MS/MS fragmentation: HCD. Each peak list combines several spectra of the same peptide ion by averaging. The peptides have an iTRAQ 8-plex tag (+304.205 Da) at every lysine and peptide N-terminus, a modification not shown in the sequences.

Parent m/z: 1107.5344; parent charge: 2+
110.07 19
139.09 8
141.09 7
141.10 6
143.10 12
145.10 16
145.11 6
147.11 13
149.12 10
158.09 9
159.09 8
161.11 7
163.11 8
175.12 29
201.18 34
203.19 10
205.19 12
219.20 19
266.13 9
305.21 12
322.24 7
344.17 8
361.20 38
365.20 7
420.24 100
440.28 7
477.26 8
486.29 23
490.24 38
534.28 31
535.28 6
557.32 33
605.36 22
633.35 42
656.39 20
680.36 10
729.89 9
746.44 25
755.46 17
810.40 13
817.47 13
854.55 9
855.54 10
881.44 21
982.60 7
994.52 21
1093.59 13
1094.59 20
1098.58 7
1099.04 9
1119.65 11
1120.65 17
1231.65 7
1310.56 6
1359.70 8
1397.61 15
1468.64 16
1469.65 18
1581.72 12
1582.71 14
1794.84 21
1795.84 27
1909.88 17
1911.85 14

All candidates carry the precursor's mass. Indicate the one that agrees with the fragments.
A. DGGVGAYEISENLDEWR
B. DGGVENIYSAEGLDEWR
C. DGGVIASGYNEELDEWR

Answer: C (DGGVIASGYNEELDEWR).

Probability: 99%
Annotation:
- 175.12: y1
- 361.20: y2
- 490.24: y3
- 1310.56: y10
- 1397.61: y11
- 1468.64: y12
- 1581.72: y13
- 1794.84: y16
- 420.24: b1
- 477.26: b2
- 534.28: b3
- 633.35: b4
- 746.44: b5
- 817.47: b6
- 158.09: y1-NH3
- 344.17: y2-NH3
- 605.36: a4
- 1099.04: p-NH3(2+)
- 159.09: imm W
- 305.21: intact tag
- 535.28: b3 iso1
- 1469.65: y12 iso1
- 1582.71: y13 iso1
- 1795.84: y16 iso1